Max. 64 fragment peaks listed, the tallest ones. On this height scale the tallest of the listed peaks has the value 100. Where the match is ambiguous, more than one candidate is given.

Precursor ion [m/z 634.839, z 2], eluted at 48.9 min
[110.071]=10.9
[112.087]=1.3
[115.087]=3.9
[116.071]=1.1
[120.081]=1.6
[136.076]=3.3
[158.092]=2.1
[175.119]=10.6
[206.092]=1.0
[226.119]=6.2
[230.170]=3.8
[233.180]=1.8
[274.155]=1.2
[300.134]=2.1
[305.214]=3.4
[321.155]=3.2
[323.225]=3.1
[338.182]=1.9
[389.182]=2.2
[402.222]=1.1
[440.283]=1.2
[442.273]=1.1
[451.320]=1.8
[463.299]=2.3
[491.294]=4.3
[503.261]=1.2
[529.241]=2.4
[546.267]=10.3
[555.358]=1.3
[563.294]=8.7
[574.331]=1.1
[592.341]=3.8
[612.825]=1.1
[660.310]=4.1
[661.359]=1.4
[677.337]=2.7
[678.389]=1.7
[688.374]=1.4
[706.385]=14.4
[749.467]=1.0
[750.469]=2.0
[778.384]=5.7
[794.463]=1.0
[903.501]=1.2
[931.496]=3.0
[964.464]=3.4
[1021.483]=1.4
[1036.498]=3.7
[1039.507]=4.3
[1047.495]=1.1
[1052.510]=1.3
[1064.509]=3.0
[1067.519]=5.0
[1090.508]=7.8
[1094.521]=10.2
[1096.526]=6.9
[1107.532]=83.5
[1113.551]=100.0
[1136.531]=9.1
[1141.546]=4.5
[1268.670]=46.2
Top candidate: (tmtpro)-WTNPQYR [high, 99%]
Modified residues: a TMTpro tag on the N-terminus; Chemical formula: C52[13C]7H86N14[15N]2O15; Intensity explained: 31%; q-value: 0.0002; Observed mass: 1267.663 Da
Fragment assignments: y1 (175.119), y2 (338.182), y4 (563.294), y5 (677.337), y6 (778.384), b1 (491.294), b2 (592.341), b3 (706.385), b5 (931.496), y1-17 (158.092), y2-17 (321.155), y4-17 (546.267), y5-17 (660.310), b2-18 (574.331), b3-18 (688.374), a1 (463.299), a3 (678.389), a5 (903.501), precursor (1268.670), immonium R-17 (112.087), immonium Y (136.076), intact tag (305.214)

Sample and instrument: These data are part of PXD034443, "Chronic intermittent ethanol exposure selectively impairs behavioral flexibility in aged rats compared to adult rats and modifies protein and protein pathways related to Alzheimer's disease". The sample material stems from Rattus norvegicus. Sample details: material: hippocampus; time: young adult (8 weeks old at start); tmt mix: ethanol gavage and water gavage rats; fraction: 8. Proteolytic enzyme: trypsin. Note that the instrument was Q Exactive HF.